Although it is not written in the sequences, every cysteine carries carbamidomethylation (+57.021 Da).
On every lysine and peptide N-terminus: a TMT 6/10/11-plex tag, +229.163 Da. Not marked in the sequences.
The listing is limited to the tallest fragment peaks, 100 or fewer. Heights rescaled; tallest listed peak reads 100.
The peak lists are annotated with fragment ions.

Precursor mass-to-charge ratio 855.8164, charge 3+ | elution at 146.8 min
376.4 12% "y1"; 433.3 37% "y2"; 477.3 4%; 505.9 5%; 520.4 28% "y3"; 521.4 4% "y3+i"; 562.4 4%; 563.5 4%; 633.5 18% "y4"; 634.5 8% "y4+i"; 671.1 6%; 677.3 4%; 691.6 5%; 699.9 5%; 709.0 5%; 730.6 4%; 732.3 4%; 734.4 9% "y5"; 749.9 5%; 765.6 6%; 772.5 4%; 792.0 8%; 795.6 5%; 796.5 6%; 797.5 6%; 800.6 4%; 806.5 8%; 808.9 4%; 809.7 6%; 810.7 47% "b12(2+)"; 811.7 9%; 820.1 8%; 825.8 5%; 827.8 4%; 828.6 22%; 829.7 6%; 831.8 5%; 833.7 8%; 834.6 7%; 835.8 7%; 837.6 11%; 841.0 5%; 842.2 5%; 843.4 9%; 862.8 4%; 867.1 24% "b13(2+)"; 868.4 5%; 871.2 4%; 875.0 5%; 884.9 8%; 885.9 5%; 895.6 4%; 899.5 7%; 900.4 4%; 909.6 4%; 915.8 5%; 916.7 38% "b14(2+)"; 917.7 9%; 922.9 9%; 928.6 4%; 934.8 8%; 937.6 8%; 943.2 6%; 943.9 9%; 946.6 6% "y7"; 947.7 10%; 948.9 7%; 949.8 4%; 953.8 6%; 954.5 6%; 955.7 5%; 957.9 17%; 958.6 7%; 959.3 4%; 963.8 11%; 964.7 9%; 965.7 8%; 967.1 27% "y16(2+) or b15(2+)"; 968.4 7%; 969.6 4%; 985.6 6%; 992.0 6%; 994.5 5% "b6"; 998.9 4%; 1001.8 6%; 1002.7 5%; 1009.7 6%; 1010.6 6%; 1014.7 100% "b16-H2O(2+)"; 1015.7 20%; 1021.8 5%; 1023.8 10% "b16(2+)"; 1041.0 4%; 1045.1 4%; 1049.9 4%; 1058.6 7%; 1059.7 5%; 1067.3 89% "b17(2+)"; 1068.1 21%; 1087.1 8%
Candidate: FQQM[Oxidation]DVLEGLNVLVTISGK
Confidence: 99%
PTMs: oxidation on M4
Elemental formula: C109[13C]8H195N25[15N]2O34S
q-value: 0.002
Order not fixed by the main ion series: F1-V6, L7-V12

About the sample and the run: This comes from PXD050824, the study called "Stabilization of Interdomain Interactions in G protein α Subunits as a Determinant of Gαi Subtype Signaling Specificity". The sample originates from Homo sapiens. Proximity-labeling proteomics compared the interaction partners of the closely related G protein subunits Gαi1 and Gαi2 to explain why Gαi1 engages targets such as PDZ-RhoGEF more strongly. Labeled proteins were digested on bead, multiplexed with TMT 11-plex and fractionated, so each run mixes all conditions. Protein cleavage by trypsin. The instrument in this experiment was Orbitrap Fusion; ions were fragmented by CID. Fragment m/z values are accurate only to about 0.5.